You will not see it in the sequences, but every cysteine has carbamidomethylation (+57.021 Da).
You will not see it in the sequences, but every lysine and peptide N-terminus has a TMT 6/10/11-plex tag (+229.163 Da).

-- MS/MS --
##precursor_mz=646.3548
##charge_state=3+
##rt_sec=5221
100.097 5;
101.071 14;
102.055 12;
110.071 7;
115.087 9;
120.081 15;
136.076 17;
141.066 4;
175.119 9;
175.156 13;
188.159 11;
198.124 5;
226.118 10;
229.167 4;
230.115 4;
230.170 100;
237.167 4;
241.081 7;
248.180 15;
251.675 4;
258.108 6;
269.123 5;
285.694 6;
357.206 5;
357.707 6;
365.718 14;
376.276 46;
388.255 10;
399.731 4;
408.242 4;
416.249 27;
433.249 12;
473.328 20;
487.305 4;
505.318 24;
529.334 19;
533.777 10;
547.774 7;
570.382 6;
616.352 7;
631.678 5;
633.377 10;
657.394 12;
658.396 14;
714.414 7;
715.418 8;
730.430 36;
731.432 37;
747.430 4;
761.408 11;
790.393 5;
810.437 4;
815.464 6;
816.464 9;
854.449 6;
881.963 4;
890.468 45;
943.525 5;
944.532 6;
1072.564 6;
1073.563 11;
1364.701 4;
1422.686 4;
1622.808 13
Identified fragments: -
Call: unassigned
Observed mass: 1936.043 Da

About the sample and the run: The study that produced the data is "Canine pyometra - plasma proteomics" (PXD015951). Species: Canis lupus familiaris. Plasma proteome profiles of dogs with pyometra, a uterine inflammatory disease from secondary bacterial infection, were compared with clinically healthy dogs. Six healthy and six affected bitches were analysed with TMT sixplex labelling, with a pooled internal standard in each set. Recorded for this sample: material: blood plasma. Digestion protease: trypsin. Instrument = Q Exactive Plus.